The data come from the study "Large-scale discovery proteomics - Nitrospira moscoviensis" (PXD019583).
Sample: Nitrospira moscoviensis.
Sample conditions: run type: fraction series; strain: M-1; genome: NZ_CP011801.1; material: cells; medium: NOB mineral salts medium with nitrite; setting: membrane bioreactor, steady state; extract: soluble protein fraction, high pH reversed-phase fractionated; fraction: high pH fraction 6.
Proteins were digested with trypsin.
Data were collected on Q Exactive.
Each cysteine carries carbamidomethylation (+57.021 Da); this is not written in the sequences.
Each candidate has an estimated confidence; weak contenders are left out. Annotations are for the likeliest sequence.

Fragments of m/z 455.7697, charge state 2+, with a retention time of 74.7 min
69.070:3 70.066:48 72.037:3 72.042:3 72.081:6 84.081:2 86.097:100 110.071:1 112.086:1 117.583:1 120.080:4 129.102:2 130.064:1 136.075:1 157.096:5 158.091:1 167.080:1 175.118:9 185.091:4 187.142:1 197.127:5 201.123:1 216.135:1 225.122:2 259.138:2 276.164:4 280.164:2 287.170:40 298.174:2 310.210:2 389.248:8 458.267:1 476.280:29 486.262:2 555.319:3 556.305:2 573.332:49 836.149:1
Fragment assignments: 175.118 (y1), 276.164 (y2), 389.248 (y3), 476.280 (y4), 573.332 (y5), 287.170 (y5²⁺), 225.122 (b2), 158.091 (y1-NH3), 259.138 (y2-NH3), 458.267 (y4-H2O), 555.319 (y5-H2O), 556.305 (y5-NH3), 197.127 (a2), 310.210 (a3), 157.096 (int. PS-CO), 167.080 (int. PS-H2O), 185.091 (int. PS), 201.123 (int. SL), 280.164 (int. IPS-H2O), 298.174 (int. IPS), 70.066 (immonium P), 86.097 (immonium L/I), 112.086 (immonium R-NH3)
Peptide: [-17.0265]-QLIPSLTR
How sure: 0.99
Next best: none in contention
Modified residues: cyclisation to pyroglutamate on the N-terminus | Formula: C41H71N11O12 | Theoretical neutral mass: 909.5284 Da | Intensity explained: 91% | Bond coverage: 6 of 7 | From protein: Fumarate hydratase class II (fumC, A0A0K2GC26) | Location: 173-180 | Residues the ladder does not order: Q1-L2